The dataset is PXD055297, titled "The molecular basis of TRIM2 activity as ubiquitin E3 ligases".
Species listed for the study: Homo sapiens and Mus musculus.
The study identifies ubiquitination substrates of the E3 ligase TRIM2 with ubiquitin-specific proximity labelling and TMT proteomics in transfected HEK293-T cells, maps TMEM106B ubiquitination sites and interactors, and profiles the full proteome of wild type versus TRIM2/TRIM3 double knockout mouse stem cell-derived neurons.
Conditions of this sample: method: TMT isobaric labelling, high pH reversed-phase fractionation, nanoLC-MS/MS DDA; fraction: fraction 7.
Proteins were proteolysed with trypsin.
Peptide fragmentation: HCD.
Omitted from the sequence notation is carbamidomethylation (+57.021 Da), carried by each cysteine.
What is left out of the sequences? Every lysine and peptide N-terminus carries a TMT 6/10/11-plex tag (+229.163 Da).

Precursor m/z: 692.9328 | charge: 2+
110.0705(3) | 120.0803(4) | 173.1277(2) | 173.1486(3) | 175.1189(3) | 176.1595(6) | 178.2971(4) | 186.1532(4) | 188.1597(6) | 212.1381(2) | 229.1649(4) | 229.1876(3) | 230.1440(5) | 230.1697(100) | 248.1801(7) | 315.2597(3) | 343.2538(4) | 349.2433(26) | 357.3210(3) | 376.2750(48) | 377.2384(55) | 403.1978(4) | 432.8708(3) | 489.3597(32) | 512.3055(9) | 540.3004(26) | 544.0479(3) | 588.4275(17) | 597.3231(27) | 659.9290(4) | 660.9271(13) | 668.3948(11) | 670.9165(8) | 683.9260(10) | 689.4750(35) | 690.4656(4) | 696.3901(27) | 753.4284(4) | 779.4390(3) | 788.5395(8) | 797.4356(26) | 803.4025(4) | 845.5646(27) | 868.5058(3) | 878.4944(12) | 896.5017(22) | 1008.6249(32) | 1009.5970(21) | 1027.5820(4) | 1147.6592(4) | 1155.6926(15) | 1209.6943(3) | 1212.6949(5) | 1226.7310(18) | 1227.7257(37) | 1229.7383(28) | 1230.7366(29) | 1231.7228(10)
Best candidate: FYGVTVLK, probability 0.99
Mods: only the fixed ones
Monoisotopic mass: 1383.8532 Da
Share of listed intensity explained: 68%
Backbone bonds with an ion: 7 of 7
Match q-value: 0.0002
Protein: Prolyl 3-hydroxylase 1 (P3h1, Q3V1T4)
Order not fixed by the main ion series: none
Ion assignments: 120.0803 F immonium; 230.1697 tag ion; 349.2433 a1; 376.2750 y1; 377.2384 b1; 489.3597 y2; 512.3055 a2; 540.3004 b2; 588.4275 y3; 597.3231 b3; 668.3948 a4; 683.9260 prec-H2O++; 689.4750 y4; 696.3901 b4; 788.5395 y5; 797.4356 b5; 845.5646 y6; 868.5058 a6; 878.4944 b6-H2O; 896.5017 b6; 1008.6249 y7; 1009.5970 b7